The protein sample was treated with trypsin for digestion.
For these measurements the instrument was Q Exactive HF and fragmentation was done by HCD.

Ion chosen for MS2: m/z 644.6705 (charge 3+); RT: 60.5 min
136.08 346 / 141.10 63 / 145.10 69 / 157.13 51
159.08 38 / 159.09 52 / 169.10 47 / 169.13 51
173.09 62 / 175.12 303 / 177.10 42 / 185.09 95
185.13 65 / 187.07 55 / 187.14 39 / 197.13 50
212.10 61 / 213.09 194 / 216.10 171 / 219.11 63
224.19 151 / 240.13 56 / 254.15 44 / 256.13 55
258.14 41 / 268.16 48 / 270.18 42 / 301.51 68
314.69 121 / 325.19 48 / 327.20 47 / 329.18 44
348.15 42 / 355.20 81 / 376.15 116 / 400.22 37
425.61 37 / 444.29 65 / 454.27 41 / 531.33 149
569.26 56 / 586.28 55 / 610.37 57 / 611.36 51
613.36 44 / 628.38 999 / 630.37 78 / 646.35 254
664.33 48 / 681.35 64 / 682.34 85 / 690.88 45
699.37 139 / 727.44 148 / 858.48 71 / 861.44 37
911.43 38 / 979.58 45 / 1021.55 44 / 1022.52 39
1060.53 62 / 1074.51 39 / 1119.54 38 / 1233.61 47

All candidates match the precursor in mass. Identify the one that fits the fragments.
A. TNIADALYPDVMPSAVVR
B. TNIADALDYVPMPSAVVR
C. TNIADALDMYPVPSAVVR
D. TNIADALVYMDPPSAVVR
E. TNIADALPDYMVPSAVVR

(E)

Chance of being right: 0.99
Annotated peaks:
136.08 → imm. Y
157.13 → int. IA-CO
159.08 → int. SA
169.13 → int. VP-CO
175.12 → y1+
185.09 → int. PS
185.13 → int. IA
187.07 → int. AD
197.13 → int. VP
213.09 → int. PD
216.10 → b2+
240.13 → int. SAV-H2O
256.13 → int. PSA
258.14 → int. SAV
270.18 → int. AVV
314.69 → y6++
329.18 → b3+
355.20 → int. VPSA
376.15 → int. PDY
400.22 → b4+
444.29 → y4+
454.27 → int. PSAVV
531.33 → y5+
569.26 → b6-NH3+
586.28 → b6+
610.37 → y6-H2O+
611.36 → y6-NH3+
628.38 → y6+
681.35 → b7-H2O+
682.34 → b7-NH3+
699.37 → b7+
727.44 → y7+
858.48 → y8+
911.43 → b9+
1021.55 → y9+
1074.51 → b10+
1119.54 → y10-NH3+
1233.61 → y11+